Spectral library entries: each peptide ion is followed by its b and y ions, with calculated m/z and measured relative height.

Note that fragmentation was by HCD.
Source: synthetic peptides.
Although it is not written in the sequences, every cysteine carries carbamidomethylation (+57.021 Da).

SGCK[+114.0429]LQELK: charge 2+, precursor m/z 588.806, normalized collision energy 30
145.061 16 b_2
147.113 80 y_1
260.197 83 y_2
305.091 30 b_3
389.239 52 y_3
394.690 2 b_6++
436.764 4 y_6++
459.211 4 b_7++
516.779 94 y_7++
517.298 97 y_4
545.290 44 y_8++
547.229 29 b_4
630.382 100 y_5
660.313 35 b_5
788.372 19 b_6
872.520 66 y_6
917.415 28 b_7
1030.499 22 b_8
1032.551 17 y_7

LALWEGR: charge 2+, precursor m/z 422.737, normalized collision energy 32
175.119 11 y_1
185.128 52 b_2
232.140 35 y_2
274.135 2 y_4++
298.213 3 b_3
330.677 3 y_5++
361.183 43 y_3
547.262 100 y_4
660.346 98 y_5
731.383 61 y_6

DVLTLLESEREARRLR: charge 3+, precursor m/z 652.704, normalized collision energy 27
336.225 100 y_5++
478.797 50 y_7++
814.963 50 y_13++